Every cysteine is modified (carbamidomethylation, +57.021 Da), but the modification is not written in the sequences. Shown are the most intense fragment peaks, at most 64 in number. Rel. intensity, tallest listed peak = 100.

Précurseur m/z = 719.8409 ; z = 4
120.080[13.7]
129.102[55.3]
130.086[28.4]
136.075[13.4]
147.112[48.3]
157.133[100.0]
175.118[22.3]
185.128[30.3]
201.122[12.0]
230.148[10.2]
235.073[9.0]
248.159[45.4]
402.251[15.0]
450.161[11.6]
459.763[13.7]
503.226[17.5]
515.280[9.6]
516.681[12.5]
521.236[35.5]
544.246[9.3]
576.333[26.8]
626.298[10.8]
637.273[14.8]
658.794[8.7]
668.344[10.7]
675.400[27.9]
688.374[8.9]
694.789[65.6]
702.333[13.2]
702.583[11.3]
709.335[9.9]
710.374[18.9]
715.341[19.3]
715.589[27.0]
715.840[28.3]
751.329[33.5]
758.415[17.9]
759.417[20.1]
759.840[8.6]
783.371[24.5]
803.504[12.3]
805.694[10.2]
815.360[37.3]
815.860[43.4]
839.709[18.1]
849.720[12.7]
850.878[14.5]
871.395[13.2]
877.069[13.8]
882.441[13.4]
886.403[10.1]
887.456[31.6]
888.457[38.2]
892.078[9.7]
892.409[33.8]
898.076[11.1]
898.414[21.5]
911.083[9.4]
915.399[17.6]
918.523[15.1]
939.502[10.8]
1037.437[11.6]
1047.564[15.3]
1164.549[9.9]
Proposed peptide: ALQEAHQQTLDDLQAEEDKVNTLTK with a calcium ion in place of two protons (+37.947 Da); the site is not settled
Confidence: high, 90%
Precursor neutral mass: 2875.334 Da
Peak identities:
120.080[13.7] ?
129.102[55.3] y1-H2O
130.086[28.4] y1-NH3
136.075[13.4] ?
147.112[48.3] y1
157.133[100.0] a2
175.118[22.3] ?
185.128[30.3] b2
201.122[12.0] ?
230.148[10.2] y2-H2O
235.073[9.0] ?
248.159[45.4] y2
402.251[15.0] y7 2+
450.161[11.6] ?
459.763[13.7] y8 2+
503.226[17.5] ?
515.280[9.6] y9-H2O 2+
516.681[12.5] ?
521.236[35.5] ?
544.246[9.3] ?
576.333[26.8] y5
626.298[10.8] ?
637.273[14.8] ?
658.794[8.7] ?
668.344[10.7] ?
675.400[27.9] y6
688.374[8.9] ?
694.789[65.6] b12 2+
702.333[13.2] ?
702.583[11.3] ?
709.335[9.9] ?
710.374[18.9] ?
715.341[19.3] precursor-H2O 4+
715.589[27.0] precursor-NH3 4+
715.840[28.3] precursor-NH3 4+ isotope
751.329[33.5] b13 2+
758.415[17.9] ?
759.417[20.1] ?
759.840[8.6] ?
783.371[24.5] ?
803.504[12.3] ?
805.694[10.2] b21 3+
815.360[37.3] b14 2+
815.860[43.4] b14 2+ isotope
839.709[18.1] ?
849.720[12.7] ?
850.878[14.5] b15 2+
871.395[13.2] ?
877.069[13.8] b23 3+
882.441[13.4] ?
886.403[10.1] ?
887.456[31.6] ?
888.457[38.2] ?
892.078[9.7] ?
892.409[33.8] ?
898.076[11.1] y23 3+
898.414[21.5] y23 3+ isotope
911.083[9.4] ?
915.399[17.6] b16 2+
918.523[15.1] y8
939.502[10.8] ?
1037.437[11.6] b18 2+
1047.564[15.3] y9
1164.549[9.9] ?

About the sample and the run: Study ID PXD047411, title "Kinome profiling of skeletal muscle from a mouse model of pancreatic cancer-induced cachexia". The biological source of the sample is Mus musculus. Recorded for this sample: strain: C57BL/6J; material: quadriceps muscle; extract: multiplexed kinase inhibitor bead enrichment. Peptides were produced with trypsin as the protease. Acquired on Q Exactive HF with HCD.